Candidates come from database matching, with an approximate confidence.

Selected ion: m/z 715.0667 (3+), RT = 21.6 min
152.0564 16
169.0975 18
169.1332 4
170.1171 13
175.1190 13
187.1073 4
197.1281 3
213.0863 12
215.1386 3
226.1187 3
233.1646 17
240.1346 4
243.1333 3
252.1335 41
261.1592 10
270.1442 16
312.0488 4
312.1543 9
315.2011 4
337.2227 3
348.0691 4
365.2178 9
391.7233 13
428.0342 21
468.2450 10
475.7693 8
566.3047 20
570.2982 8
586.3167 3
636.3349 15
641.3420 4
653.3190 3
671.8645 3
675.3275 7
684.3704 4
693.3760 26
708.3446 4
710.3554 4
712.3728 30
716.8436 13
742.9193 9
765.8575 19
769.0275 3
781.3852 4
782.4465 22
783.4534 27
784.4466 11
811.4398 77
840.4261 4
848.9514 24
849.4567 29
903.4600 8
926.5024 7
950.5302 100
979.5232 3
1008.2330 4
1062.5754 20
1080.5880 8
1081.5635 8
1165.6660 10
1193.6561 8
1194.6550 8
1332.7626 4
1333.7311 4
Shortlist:
1. ARGLGDAAVPATIPAPVEAAPAK (good, 90%)
Calculated mass: 2142.1797 Da
Error: -0.7 ppm
Matched intensity: 50%
Bonds covered: 10 of 22
Protein's organism: Caulobacter vibrioides
Residues whose order the peaks leave open: A1-D6, P10-A11, P14-A15, P16-V17, E18-A20, P21-K23
Assignments:
152.0564 16 ?
169.0975 18 ?
169.1332 4 ?
170.1171 13 ?
175.1190 13 ?
187.1073 4 ?
197.1281 3 ?
213.0863 12 ?
215.1386 3 ?
226.1187 3 ?
233.1646 17 ?
240.1346 4 int(AAP)
243.1333 3 ?
252.1335 41 int(PAT-H2O)
261.1592 10 ?
270.1442 16 int(PAT)
312.0488 4 ?
312.1543 9 ?
315.2011 4 y3+
337.2227 3 ?
348.0691 4 ?
365.2178 9 int(PAPV)
391.7233 13 y8++
428.0342 21 ?
468.2450 10 int(PVEAA)
475.7693 8 y10++
566.3047 20 ?
570.2982 8 b6+
586.3167 3 y6+
636.3349 15 ?
641.3420 4 b7+
653.3190 3 ?
671.8645 3 ?
675.3275 7 ?
684.3704 4 ?
693.3760 26 ?
708.3446 4 ?
710.3554 4 ?
712.3728 30 b8+
716.8436 13 ?
742.9193 9 y16-H2O++
765.8575 19 ?
769.0275 3 ?
781.3852 4 ?
782.4465 22 y8+
783.4534 27 ?
784.4466 11 ?
811.4398 77 b9+
840.4261 4 ?
848.9514 24 ?
849.4567 29 ?
903.4600 8 ?
926.5024 7 ?
950.5302 100 y10+
979.5232 3 b11+
1008.2330 4 ?
1062.5754 20 b12-H2O+
1080.5880 8 b12+
1081.5635 8 ?
1165.6660 10 a13+
1193.6561 8 b13+
1194.6550 8 b13+ iso1
1332.7626 4 y14+
1333.7311 4 ?

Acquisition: Sampled organism(s): Caulobacter vibrioides NA1000. Experimental condition: strain: NA1000; material: cells; genotype: wild type; time: exponential phase; medium: PYE; extract: SCX fraction, IMAC phosphopeptide enrichment. Digestion protease: trypsin. The instrument in this experiment was Q Exactive; ions were fragmented by HCD.